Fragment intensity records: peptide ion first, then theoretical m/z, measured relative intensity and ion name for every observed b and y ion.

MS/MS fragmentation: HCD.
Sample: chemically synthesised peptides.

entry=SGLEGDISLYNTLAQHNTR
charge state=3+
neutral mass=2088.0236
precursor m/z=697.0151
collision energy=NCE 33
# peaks
145.061,13 b2
175.119,12 y1
258.145,57 b3
264.138,1 y4^2
276.167,12 y2
363.686,1 y6^2
387.187,20 b4
390.210,30 y3
420.228,5 y7^2
444.209,1 b5
470.752,6 y8^2
527.268,50 y4
527.773,16 y9^2
559.236,9 b6
609.305,32 y10^2
655.327,48 y5
665.847,19 y11^2
672.320,3 b7
709.363,46 y12^2
726.364,100 y6
765.905,17 y13^2
823.418,8 y14^2
839.448,51 y7
851.929,27 y15^2
907.439,8 b17^2
916.450,19 y16^2
940.496,48 y8
1054.539,76 y9
1217.602,63 y10
1330.686,14 y11
1417.718,16 y12
//

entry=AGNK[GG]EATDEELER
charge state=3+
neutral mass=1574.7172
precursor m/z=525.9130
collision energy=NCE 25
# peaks
129.066,11 b2
175.119,15 y1
209.126,4 y3^2
243.109,4 b3
273.648,3 y4^2
304.162,30 y2
307.648,5 b5^2
338.169,5 y5^2
343.167,11 b6^2
393.691,17 b7^2
395.682,10 y6^2
417.246,84 y3
446.206,27 y7^2
451.204,18 b8^2
481.725,7 y8^2
485.247,18 b4
515.725,11 b9^2
546.288,89 y4
580.247,6 b10^2
614.289,37 b5
667.315,20 y10^2
675.331,82 y5
685.326,54 b6
724.337,25 y11^2
752.847,18 y12^2
786.374,19 b7
790.358,100 y6
891.405,41 y7
901.401,15 b8
962.443,13 y8
1030.444,9 b9
1091.485,5 y9
1159.486,5 b10
//

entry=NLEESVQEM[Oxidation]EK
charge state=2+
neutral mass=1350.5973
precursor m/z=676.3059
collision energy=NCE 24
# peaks
147.113,4 y1
228.134,76 b2
276.155,3 y2
357.177,36 b3
423.191,9 y3
433.700,1 y7^2
486.219,17 b4
498.221,1 y8^2
552.233,21 y4
562.742,9 y9^2
573.251,7 b5
619.284,11 y10^2
672.320,4 b6
680.292,39 y5
779.360,20 y6
800.378,3 b7
866.392,53 y7
929.421,2 b8
995.435,75 y8
1124.478,100 y9
//

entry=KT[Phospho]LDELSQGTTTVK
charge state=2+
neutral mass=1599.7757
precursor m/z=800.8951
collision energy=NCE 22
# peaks
147.113,28 y1
246.181,18 y2
310.116,41 b2
347.229,22 y3
538.227,47 b4
606.346,33 y6
667.270,26 b5
780.354,55 b6
821.436,100 y8
934.520,51 y9
995.445,19 b8
1063.563,60 y10
1178.590,43 y11
1291.674,40 y12
1454.677,21 b13
1472.688,21 y13
//

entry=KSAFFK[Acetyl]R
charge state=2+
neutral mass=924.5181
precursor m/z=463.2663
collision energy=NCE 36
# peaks
175.119,17 y1
216.134,3 b2
345.224,4 y2
492.293,13 y3
639.361,21 y4
710.398,43 y5
797.430,100 y6
//

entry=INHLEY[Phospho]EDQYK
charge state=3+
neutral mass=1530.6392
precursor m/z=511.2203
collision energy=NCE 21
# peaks
147.113,8 y1
304.164,16 b5^2
310.176,7 y2
365.193,5 b3
425.678,13 b6^2
438.235,6 y3
463.171,6 y6^2
478.277,3 b4
490.200,8 b7^2
527.692,2 y7^2
547.713,9 b8^2
553.262,19 y4
584.234,7 y8^2
607.320,10 b5
611.742,2 b9^2
652.763,11 y9^2
682.304,13 y5
709.785,100 y10^2
850.349,6 b6
925.334,13 y6
1094.419,2 b8
1167.461,2 y8
//

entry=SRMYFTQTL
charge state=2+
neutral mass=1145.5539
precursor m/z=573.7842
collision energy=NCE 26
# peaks
132.102,21 y1
233.150,61 y2
244.140,4 b2
361.208,4 y3
375.181,5 b3
393.684,11 b6^2
457.713,5 b7^2
462.256,2 y4
508.237,20 b8^2
538.244,19 b4
685.313,55 b5
786.360,46 b6
914.419,100 b7
1015.467,22 b8
//

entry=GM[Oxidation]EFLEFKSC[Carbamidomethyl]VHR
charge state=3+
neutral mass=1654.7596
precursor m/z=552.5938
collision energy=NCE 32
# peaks
175.119,56 y1
205.064,43 b2
312.178,13 y2
329.658,12 y5^2
334.107,21 b3
393.706,24 y6^2
411.246,14 y3
467.240,51 y7^2
531.761,32 y8^2
571.277,28 y4
588.303,78 y9^2
658.309,97 y5
661.837,63 y10^2
726.359,100 y11^2
786.404,65 y6
933.472,43 y7
1062.515,27 y8
1175.599,9 y9
//

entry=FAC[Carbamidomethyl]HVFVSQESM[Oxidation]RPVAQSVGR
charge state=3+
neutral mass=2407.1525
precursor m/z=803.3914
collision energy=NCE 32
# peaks
175.119,10 y1
219.113,9 b2
232.140,3 y2
379.143,21 b3
418.241,2 y4
485.283,3 y9^2
516.202,34 b4
546.299,3 y5
602.317,9 y11^2
615.271,47 b5
617.337,3 y6
666.838,3 y12^2
762.339,14 b6
774.383,33 y14^2
813.458,21 y8
823.918,28 y15^2
861.408,9 b7
897.452,100 y16^2
946.986,55 y17^2
1015.515,19 y18^2
1095.531,9 y19^2
1205.541,3 b10
//

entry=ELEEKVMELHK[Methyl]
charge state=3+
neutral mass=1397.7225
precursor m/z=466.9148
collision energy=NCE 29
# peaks
161.128,49 y1
206.139,17 y3^2
243.134,18 b2
298.187,45 y2
336.181,21 y5^2
372.177,4 b3
385.715,8 y6^2
411.271,71 y3
449.763,50 y7^2
514.284,34 y8^2
540.314,97 y4
578.805,76 y9^2
619.808,7 b10^2
635.347,17 y10^2
671.354,100 y5
770.423,55 y6
898.518,7 y7
//

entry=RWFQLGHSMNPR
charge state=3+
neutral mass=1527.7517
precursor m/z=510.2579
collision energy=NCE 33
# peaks
175.119,15 y1
272.172,13 y2
309.661,9 b4^2
343.188,3 b2
366.203,2 b5^2
371.177,31 y6^2
386.215,8 y3
394.714,2 b6^2
399.687,10 y7^2
456.229,3 y8^2
463.243,14 b7^2
490.256,19 b3
506.759,11 b8^2
517.255,32 y4
572.279,2 b9^2
593.793,4 y10^2
604.287,100 y5
618.315,44 b4
629.301,6 b10^2
677.827,2 b11^2
686.833,3 y11^2
731.399,12 b5
741.346,21 y6
788.420,64 b6
798.368,25 y7
911.452,5 y8
925.479,1 b7
1039.510,1 y9
//